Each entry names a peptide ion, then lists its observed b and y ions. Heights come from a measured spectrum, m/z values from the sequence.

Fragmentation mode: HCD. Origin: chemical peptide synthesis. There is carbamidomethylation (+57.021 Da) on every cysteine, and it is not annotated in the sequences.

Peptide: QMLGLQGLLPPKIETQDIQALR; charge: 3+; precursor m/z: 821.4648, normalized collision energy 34
[754.925,100] = y13 2+
[1508.843,65] = y13
[175.119,56] = y1
[288.203,25] = y2
[1186.643,23] = y10
[1073.559,23] = y9
[706.399,18] = y12 2+
[600.383,18] = y5
[1411.790,16] = y12
[1148.650,16] = b11
[944.516,13] = y8
[358.208,11] = y6 2+
[260.106,10] = b2
[373.190,10] = b3
[843.468,9] = y7

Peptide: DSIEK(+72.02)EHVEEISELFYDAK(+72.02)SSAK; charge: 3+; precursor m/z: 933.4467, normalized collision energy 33
[941.457,100] = y8
[1088.526,89] = y9
[1268.564,63] = b10
[778.394,60] = y7
[392.214,40] = y4
[663.367,34] = y6
[1381.648,32] = b11
[1139.521,26] = b9
[1201.610,20] = y10
[592.330,20] = y5
[634.786,19] = b10 2+
[1010.479,18] = b8
[1597.723,17] = b13
[305.182,15] = y3
[911.411,14] = b7
[147.113,10] = y1
[1417.685,10] = y12
[316.150,9] = b3
[218.150,8] = y2
[1710.807,7] = b14
[691.328,7] = b11 2+
[1330.652,7] = y11
[570.264,6] = b9 2+
[734.844,6] = b12 2+
[203.066,6] = b2
[1468.680,5] = b12
[645.309,5] = b5
[445.193,5] = b4
[799.365,4] = b13 2+
[774.352,3] = b6
[1068.486,2] = b17 2+
[456.209,2] = b7 2+

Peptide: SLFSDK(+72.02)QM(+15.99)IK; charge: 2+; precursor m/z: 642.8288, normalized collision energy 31
[201.123,100] = b2
[937.466,90] = y7
[147.113,61] = y1
[850.434,42] = y6
[1084.534,29] = y8
[542.771,23] = y8 2+
[348.192,18] = b3
[407.232,12] = y3
[735.407,10] = y5
[260.197,9] = y2
[368.207,2] = y5 2+
[1197.618,1] = y9